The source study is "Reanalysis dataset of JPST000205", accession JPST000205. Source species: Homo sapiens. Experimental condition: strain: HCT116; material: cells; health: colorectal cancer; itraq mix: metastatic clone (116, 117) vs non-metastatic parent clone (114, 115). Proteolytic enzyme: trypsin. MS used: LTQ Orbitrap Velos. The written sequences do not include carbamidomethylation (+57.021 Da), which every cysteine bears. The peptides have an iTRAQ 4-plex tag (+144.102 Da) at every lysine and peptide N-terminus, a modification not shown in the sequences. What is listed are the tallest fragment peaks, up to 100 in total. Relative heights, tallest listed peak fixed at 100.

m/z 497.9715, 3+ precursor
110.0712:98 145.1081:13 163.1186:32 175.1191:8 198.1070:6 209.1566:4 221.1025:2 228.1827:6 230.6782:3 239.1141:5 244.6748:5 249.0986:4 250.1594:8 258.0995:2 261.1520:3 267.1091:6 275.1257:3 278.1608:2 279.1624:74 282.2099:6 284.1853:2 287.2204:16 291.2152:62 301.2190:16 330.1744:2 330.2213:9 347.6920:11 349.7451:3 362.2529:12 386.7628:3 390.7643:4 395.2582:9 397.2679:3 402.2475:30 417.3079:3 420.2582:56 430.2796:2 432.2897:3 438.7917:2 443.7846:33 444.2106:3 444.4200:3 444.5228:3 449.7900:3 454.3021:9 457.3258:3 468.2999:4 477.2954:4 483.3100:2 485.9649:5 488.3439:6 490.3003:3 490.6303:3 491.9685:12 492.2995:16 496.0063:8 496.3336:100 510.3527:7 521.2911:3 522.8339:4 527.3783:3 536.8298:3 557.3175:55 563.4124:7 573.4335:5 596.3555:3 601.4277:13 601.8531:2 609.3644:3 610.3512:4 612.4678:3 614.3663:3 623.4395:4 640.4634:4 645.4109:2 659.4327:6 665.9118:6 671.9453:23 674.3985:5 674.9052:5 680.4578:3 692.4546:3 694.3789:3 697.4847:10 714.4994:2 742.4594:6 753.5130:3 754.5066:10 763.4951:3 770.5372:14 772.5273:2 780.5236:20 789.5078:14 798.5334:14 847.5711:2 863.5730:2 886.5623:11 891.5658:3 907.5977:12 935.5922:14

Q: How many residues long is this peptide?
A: It has 10 residues.

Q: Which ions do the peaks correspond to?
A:
| m/z | ion |
|---|---|
| 291.22 | y1 |
| 420.26 | y2 |
| 557.32 | y3 |
| 279.16 | y3^2 |
| 694.38 | y4 |
| 347.69 | y4^2 |
| 596.36 | y9^2 |
| 527.38 | b3 |
| 640.46 | b4 |
| 697.48 | b5 |
| 798.53 | b6 |
| 935.59 | b7 |
| 468.30 | b7^2 |
| 536.83 | b8^2 |
| 402.25 | y2-H2O |
| 397.27 | b2-NH3 |
| 510.35 | b3-NH3 |
| 623.44 | b4-NH3 |
| 680.46 | b5-NH3 |
| 780.52 | b6-H2O |
| 390.76 | b6-H2O^2 |
| 612.47 | a4 |
| 770.54 | a6 |
| 907.60 | a7 |
| 491.97 | parent-H2O^3 |
| 492.30 | parent-NH3^3 |
| 221.10 | internal-TH-H2O |
| 239.11 | internal-TH |
| 249.10 | internal-HE-H2O |
| 267.11 | internal-HE |
| 275.13 | internal-HH |
| 110.07 | Imm-H |
| 145.11 | tag ion |

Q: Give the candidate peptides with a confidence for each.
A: RIILGTHHEK (99%)

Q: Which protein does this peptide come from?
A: Huntingtin-interacting protein 1-related protein (HIP1R, O75146), residues 53 to 62.

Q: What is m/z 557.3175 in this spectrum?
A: The peak at m/z 557.3175 belongs to y3, i.e. the last 3 residues (HEK), charge 1+.

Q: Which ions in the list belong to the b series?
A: b3, b4, b5, b6, b7 and b8.

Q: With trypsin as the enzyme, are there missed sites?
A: 1 missed, following R1.